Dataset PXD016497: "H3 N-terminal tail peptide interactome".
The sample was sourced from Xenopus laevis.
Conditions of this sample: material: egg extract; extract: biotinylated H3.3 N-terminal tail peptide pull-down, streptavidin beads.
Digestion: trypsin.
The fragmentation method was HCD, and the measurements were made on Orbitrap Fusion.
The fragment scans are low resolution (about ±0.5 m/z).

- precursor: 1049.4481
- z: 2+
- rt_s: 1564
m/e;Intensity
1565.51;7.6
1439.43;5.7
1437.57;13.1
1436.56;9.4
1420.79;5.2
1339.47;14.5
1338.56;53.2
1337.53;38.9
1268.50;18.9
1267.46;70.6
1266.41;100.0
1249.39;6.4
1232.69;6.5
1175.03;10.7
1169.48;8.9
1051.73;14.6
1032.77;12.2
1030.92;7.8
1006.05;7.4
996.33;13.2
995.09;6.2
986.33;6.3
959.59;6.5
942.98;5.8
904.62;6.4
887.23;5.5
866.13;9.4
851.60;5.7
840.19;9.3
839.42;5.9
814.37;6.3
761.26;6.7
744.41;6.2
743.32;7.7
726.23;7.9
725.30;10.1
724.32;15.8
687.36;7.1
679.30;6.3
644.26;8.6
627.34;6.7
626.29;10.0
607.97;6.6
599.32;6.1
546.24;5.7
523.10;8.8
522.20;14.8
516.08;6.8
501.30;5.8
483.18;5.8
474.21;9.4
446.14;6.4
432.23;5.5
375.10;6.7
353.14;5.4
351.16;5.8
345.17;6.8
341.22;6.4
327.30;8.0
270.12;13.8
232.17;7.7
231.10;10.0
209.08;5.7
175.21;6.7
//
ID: STVGSTEVAPNSEDSDSMER
Conf.: 99%
Alternatives: none found
Modified residues: none | Error: +0.6 ppm | Intensity explained: 47% | Backbone bonds with an ion: 12 of 19 | Measured neutral mass: 2096.882 Da | Residues the ladder does not order: T2-G4, N11-E13, S15-D16, S17-E19
Fragment ions: {"175.21": "y1", "270.12": "b3-H2O", "327.30": "b4-H2O", "345.17": "b4", "432.23": "b5", "522.20": "y4", "644.26": "b7-H2O", "724.32": "y6", "743.32": "b8-H2O", "761.26": "b8", "814.37": "b9-H2O", "839.42": "y7", "1006.05": "y19²⁺", "1169.48": "y10", "1249.39": "y11-NH3", "1266.41": "y11", "1267.46": "y11+i", "1337.53": "y12", "1436.56": "y13", "1565.51": "y14"}